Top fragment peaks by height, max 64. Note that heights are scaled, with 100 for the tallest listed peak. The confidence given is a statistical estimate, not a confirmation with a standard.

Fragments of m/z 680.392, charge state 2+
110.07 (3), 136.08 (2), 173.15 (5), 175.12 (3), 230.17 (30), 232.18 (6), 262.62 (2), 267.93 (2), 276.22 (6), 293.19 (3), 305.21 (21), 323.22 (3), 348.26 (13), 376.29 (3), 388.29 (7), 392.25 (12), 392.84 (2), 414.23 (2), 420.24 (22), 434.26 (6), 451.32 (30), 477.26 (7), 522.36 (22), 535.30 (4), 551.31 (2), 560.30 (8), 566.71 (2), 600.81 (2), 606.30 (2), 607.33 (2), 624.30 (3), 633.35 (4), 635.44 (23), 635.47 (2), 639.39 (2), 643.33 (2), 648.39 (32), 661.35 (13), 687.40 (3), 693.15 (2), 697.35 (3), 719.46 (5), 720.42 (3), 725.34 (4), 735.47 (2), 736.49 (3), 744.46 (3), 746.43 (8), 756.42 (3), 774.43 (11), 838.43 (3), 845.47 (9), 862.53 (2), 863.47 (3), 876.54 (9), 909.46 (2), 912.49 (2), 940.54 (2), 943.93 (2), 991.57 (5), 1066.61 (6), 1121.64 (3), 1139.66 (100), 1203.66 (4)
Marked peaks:
451.32 → y(1) +K[TMTpro]
522.36 → y(2) +A
635.44 → y(3) +I
736.49 → y(4) +T
940.54 → y(6) +GM[Oxidation]
420.24 → b(1) +[TMTpro]-D
477.26 → b(2) +G
624.30 → b(3) +M[Oxidation]
725.34 → b(4) +T
838.43 → b(5) +I
909.46 → b(6) +A
719.46 → y(4)-NH3
876.54 → y(6)-CH4SO
560.30 → b(3)-CH4SO
661.35 → b(4)-CH4SO
774.43 → b(5)-CH4SO
845.47 → b(6)-CH4SO
392.25 → a(1)
697.35 → a(4)
648.39 → precursor-CH4SO++
305.21 → cleaved tag
Top hit: [TMTpro]-DGM[Oxidation]TIAK[TMTpro]
Chance of being right: 0.99
Close rivals: -
Monoisotopic mass: 1358.7725 Da; Organism: Mus musculus; Precursor neutral mass: 1358.769 Da

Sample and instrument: Species of origin: Mus musculus. Sample details: material: chondrocytes; extract: total protein (unenriched); fraction: 02. The protein sample was treated with trypsin for digestion. Acquisition instrument: Orbitrap Fusion Lumos.